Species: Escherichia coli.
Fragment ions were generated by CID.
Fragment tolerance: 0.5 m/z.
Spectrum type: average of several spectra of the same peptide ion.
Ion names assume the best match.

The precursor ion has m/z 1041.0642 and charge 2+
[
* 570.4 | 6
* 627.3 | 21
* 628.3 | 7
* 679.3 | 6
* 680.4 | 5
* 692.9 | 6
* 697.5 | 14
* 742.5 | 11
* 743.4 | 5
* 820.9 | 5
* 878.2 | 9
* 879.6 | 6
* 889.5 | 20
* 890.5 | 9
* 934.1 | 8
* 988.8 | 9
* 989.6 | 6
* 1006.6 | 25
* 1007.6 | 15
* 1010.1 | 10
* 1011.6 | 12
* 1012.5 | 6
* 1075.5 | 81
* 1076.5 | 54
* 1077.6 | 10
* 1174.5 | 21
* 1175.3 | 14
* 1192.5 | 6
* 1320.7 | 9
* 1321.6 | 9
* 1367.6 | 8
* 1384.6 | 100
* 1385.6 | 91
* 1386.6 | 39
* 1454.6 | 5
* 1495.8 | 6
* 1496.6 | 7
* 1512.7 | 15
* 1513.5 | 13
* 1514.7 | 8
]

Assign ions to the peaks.
570.4 -> y5, 627.3 -> y6 +G, 742.5 -> y7 +D, 1075.5 -> y9 +WM[Oxidation], 1174.5 -> y10 +V, 1384.6 -> y12 +PL, 692.9 -> y12++, 1512.7 -> y13 +Q, 820.9 -> y14++ +Q, 934.1 -> y16++ +LL, 697.5 -> b6, 1006.6 -> b9 +PLV, 1454.6 -> b12 +WM[Oxidation]D, 1367.6 -> y12-NH3, 1495.8 -> y13-NH3, 679.3 -> b6-H2O, 879.6 -> a8, 889.5 -> b8-H2O or y8, 628.3 -> y6 M+1, 743.4 -> y7 M+1, 1007.6 -> b9 M+1, 1076.5 -> y9 M+1, 1175.3 -> y10 M+1, 1385.6 -> y12 M+1, 1513.5 -> y13 M+1

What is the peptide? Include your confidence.
ITLLQQPLVWM[Oxidation]DGPANLR (confidence 99%)